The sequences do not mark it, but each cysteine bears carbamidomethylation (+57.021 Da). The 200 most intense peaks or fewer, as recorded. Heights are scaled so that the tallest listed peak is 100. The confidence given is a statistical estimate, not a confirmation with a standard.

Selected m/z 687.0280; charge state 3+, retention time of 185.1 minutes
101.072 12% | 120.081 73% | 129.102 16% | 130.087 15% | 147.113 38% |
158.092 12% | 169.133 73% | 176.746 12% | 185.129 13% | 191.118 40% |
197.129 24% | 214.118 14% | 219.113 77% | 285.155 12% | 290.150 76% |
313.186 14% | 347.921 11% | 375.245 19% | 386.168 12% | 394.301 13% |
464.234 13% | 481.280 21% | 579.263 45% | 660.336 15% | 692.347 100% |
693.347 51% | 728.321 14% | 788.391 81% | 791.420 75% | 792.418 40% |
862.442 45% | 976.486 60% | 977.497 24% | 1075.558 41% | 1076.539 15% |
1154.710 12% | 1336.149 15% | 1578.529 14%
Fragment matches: 101.072: immonium Q | 120.081: immonium F | 129.102: y1-H2O | 130.087: y1-NH3 | 147.113: y1 | 169.133: int(PV-CO) | 185.129: int(AL) | 191.118: a2 | 197.129: int(PV) | 214.118: int(VN) | 219.113: b2 | 285.155: int(VNA) | 290.150: b3 | 313.186: int(ALQ) | 386.168: int(QEQ) | 464.234: y4 | 481.280: int(PVVNA) | 579.263: y5 | 660.336: b6 | 692.347: y6 | 693.347: y6+i | 788.391: b7 | 791.420: y7 | 792.418: y7+i | 862.442: y8 | 976.486: y9 | 977.497: y9+i | 1075.558: y10
Shortlist:
- AFALQEQPVVNAVIDDTTK, high
Mods: none | Precursor mass error: -0.6 ppm | Matched intensity: 89% | Backbone bonds with an ion: 12 of 18 | Protein match: Dihydrolipoyllysine-residue succinyltransferase component of 2-oxoglutarate dehydrogenase complex, mitochondrial (DLST, P36957) | Neutral mass: 2058.062 Da

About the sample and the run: The sample was taken from Homo sapiens. Precursors were fragmented using HCD.